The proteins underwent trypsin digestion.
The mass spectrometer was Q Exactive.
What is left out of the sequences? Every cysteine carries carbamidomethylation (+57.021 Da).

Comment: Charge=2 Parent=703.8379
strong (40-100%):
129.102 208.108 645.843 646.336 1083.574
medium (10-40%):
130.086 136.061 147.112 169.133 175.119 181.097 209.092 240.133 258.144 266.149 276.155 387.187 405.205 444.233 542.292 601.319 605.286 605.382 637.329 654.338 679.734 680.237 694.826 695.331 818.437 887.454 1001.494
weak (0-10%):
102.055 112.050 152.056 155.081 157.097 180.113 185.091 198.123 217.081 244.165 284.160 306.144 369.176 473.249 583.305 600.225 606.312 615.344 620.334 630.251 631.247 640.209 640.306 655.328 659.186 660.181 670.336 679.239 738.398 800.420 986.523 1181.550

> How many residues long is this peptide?
Peptide length = 12 residues.

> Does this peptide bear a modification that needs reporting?
Yes. Modification(s): phosphorylation on S5.

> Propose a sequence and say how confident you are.
QPPVS[Phospho]PTSKTER (confidence 99%)

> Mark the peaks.
E immonium (102.055), y1 (175.119), a2 (198.123), b2-H2O (208.108), b2-NH3 (209.092), b3-NH3 (306.144), y3 (405.205), y8-H3PO4++ (444.233), y10-H3PO4++ (542.292), y5 (620.334), precursor-H2O++ (694.826), precursor-NH3++ (695.331), y7-H2O (800.420), y7 (818.437), y8-H3PO4 (887.454), y9-H3PO4 (986.523), y10-H3PO4 (1083.574), y10 (1181.550)

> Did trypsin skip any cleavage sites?
1; cleavage was missed after K9.